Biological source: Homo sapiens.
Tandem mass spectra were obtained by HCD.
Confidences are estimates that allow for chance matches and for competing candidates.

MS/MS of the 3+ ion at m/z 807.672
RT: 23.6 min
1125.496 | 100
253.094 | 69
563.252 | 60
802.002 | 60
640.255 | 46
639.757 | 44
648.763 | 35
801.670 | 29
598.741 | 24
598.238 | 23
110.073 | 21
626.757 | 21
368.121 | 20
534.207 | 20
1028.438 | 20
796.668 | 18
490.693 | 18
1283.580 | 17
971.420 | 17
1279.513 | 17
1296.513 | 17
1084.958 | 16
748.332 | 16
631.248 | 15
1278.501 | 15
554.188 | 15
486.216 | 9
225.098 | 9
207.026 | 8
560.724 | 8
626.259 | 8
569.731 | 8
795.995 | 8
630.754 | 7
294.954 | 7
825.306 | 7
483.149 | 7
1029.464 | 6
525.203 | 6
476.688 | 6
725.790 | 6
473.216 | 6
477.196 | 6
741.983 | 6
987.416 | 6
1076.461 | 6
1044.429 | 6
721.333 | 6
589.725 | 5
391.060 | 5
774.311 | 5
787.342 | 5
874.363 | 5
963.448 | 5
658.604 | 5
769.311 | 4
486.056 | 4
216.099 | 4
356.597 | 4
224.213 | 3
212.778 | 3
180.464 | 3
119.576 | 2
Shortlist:
#1 DHDDATSTHSAGTPGPSSGGHASQSG - 0.99
Modified residues: none
Formula: C94H141N33O43
Monoisotopic mass: 2419.9861 Da
Intensity explained: 81%
Species: Homo sapiens
Precursor neutral mass: 2419.994 Da
Residues the ladder does not order: D1-H2, T6-H9, S18-G26
Annotation:
1125.496 | 100 = y13+
253.094 | 69 = b2+
563.252 | 60 = y13++
802.002 | 60 = precursor-NH3+++
640.255 | 46 = b13-H2O++ iso1
639.757 | 44 = b13-H2O++
648.763 | 35 = b13++
801.670 | 29 = precursor-H2O+++
598.741 | 24 = b12++ iso1
598.238 | 23 = b12++
110.073 | 21 = imm(H)
626.757 | 21 = none
368.121 | 20 = b3+
534.207 | 20 = b10++
1028.438 | 20 = y12+
796.668 | 18 = none
490.693 | 18 = b9++
1283.580 | 17 = y15+
971.420 | 17 = y11+
1279.513 | 17 = b13-H2O+ iso1
1296.513 | 17 = b13+
1084.958 | 16 = y24++
748.332 | 16 = none
631.248 | 15 = none
1278.501 | 15 = b13-H2O+
554.188 | 15 = b5+
486.216 | 9 = y11++
225.098 | 9 = a2+
207.026 | 8 = none
560.724 | 8 = b11-H2O++
626.259 | 8 = y7-NH3+
569.731 | 8 = b11++
795.995 | 8 = none
630.754 | 7 = none
294.954 | 7 = none
825.306 | 7 = b8-H2O+
483.149 | 7 = b4+
1029.464 | 6 = none
525.203 | 6 = b10-H2O++
476.688 | 6 = none
725.790 | 6 = b15++
473.216 | 6 = none
477.196 | 6 = none
741.983 | 6 = none
987.416 | 6 = none
1076.461 | 6 = y24-NH3++
1044.429 | 6 = none
721.333 | 6 = y17++
589.725 | 5 = none
391.060 | 5 = none
774.311 | 5 = none
787.342 | 5 = y9+
874.363 | 5 = y10+
963.448 | 5 = none
658.604 | 5 = none
769.311 | 4 = none
486.056 | 4 = none
216.099 | 4 = int SQ
356.597 | 4 = none
224.213 | 3 = none
212.778 | 3 = none
180.464 | 3 = none
119.576 | 2 = none